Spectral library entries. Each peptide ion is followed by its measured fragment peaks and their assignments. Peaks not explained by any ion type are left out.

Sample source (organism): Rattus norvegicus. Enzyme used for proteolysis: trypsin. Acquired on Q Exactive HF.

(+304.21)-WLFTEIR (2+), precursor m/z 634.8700
120.081 42 imm. F
158.092 8 y(1)-NH3
159.092 6 imm. W
175.119 41 y(1)
271.176 7 y(2)-NH3
288.203 43 y(2)
305.214 14 whole tag
463.299 7 a(1)
491.294 13 b(1)
604.378 17 b(2)
665.362 7 y(5)
733.442 5 b(3)-H2O
751.447 14 b(3)
778.446 12 y(6)
834.485 7 b(4)-H2O
852.493 9 b(4)
963.527 4 b(5)-H2O
981.536 20 b(5)
1268.733 100 p
ID confidence: 99%

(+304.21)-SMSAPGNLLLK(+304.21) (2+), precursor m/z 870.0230
269.124 7 int. PGN
305.215 40 whole tag
392.247 28 b(1)
451.320 70 y(1)
495.293 11 a(2)
523.287 25 b(2)
564.404 26 y(2)
610.319 29 b(3)
653.361 14 a(4)
663.347 7 b(4)-H2O
677.488 13 y(3)
681.356 52 b(4)
790.571 8 y(4)
835.425 8 b(6)
949.472 19 b(7)
1058.690 58 y(7)
1062.557 23 b(8)
1129.728 7 y(8)
1175.641 21 b(9)
1288.727 14 b(10)
1739.045 100 p
ID confidence: 99%